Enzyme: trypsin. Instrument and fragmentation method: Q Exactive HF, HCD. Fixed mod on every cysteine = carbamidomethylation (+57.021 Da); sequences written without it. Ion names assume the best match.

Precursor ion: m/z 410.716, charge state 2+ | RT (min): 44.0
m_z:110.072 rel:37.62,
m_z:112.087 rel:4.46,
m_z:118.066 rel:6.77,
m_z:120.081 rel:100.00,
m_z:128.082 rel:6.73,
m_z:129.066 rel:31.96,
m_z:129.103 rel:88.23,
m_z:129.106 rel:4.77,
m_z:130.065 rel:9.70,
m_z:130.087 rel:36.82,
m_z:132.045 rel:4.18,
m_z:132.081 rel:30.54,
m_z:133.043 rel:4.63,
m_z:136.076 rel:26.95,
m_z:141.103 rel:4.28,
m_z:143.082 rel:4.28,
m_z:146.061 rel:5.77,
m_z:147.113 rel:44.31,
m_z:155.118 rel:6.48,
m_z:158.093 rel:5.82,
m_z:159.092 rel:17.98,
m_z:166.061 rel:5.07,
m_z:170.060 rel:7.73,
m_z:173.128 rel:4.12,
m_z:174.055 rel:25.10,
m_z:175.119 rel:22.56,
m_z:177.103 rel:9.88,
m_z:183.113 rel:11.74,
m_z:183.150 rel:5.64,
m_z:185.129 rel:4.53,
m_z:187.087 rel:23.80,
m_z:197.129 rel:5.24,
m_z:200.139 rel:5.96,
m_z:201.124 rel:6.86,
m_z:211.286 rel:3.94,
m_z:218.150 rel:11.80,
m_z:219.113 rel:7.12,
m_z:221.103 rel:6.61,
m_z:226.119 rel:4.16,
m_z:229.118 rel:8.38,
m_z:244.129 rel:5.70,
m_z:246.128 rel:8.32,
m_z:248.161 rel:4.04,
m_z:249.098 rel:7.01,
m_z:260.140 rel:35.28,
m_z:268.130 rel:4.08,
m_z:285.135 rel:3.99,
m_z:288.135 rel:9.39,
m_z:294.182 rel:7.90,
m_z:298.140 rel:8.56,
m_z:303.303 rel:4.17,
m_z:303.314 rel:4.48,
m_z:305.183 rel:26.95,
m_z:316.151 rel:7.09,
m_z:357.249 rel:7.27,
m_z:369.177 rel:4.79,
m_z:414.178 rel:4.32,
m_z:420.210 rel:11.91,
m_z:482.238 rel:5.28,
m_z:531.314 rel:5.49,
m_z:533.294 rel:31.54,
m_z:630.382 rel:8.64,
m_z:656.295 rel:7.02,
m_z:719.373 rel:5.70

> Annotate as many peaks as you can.
147.113 = y1+; 218.150 = y2+; 305.183 = y3+; 420.210 = y4+; 533.294 = y5+; 719.373 = y6+; 288.135 = b2+; 129.103 = y1-H2O+; 130.087 = y1-NH3+; 200.139 = y2-H2O+; 201.124 = y2-NH3+; 260.140 = a2+; 298.140 = internal LDS-H2O; 316.151 = internal LDS; 159.092 = imm(W)

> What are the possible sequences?
* TWLDSAK (prob. 99%)

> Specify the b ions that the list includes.
b2.

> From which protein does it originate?
Protein 4.1 (Epb41, P48193), residues 264 to 270.

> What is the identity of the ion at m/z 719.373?
The peak at m/z 719.373 is assigned to y6+, which represents the last 6 residues (WLDSAK), charge 1+.

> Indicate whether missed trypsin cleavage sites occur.
Zero.